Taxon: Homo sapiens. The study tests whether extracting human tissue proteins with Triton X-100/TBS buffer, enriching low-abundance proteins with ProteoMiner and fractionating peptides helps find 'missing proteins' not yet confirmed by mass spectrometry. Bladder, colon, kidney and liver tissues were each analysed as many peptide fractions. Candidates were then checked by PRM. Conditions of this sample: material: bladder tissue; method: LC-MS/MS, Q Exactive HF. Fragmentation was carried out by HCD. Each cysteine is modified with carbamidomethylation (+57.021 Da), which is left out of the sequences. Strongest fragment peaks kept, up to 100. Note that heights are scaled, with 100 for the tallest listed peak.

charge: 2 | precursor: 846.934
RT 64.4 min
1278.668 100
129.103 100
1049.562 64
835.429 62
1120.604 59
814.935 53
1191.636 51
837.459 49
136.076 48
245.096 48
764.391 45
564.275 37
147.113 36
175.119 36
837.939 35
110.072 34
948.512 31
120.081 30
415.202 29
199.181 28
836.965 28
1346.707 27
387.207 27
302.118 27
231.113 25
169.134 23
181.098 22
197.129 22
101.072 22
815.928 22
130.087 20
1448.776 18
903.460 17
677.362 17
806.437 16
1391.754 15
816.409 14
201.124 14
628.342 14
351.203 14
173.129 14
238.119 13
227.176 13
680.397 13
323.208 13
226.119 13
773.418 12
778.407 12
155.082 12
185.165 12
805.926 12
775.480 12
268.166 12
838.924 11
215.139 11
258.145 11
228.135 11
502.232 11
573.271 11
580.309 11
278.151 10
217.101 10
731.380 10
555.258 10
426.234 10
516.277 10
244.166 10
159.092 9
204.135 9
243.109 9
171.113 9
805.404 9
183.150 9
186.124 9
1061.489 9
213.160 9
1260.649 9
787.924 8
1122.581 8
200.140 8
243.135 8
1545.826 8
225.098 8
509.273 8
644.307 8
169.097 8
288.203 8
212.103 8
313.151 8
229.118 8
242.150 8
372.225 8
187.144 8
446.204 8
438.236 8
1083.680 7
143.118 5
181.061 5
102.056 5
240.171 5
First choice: M[Oxidation]PGLSAATLASLGGTSSR, high
Modified residues: oxidation on M1
Formula: C69H121N21O26S
Calculated mass: 1691.8512 Da
Share of listed intensity explained: 47%
Bonds covered: 13 of 17
Protein: Leucine-rich repeat flightless-interacting protein 1 (LRRFIP1, Q32MZ4)
Position in protein: 100-117
Protein's organism: Homo sapiens
Observed mass: 1691.853 Da
Stretches of unproven order: G13-S17
What each peak is: 175.119 y1 | 181.098 b2-CH4SO | 217.101 a2 | 228.135 int LGG | 238.119 b3-CH4SO | 245.096 b2 | 258.145 int GLS | 268.166 int PGL | 302.118 b3 | 351.203 b4-CH4SO | 387.207 a4 | 415.202 b4 | 426.234 int PGLSA | 438.236 b5-CH4SO | 502.232 b5 | 509.273 b6-CH4SO | 516.277 y11-H2O^2+ | 555.258 b6-H2O | 564.275 y6 | 573.271 b6 | 580.309 b7-CH4SO | 644.307 b7 | 677.362 y7 | 764.391 y8 | 773.418 y17^2+ | 814.935 parent-CH4SO^2+ | 835.429 y9 | 948.512 y10 | 1049.562 y11 | 1120.604 y12 | 1191.636 y13 | 1260.649 y14-H2O | 1278.668 y14 | 1391.754 y15 | 1448.776 y16 | 1545.826 y17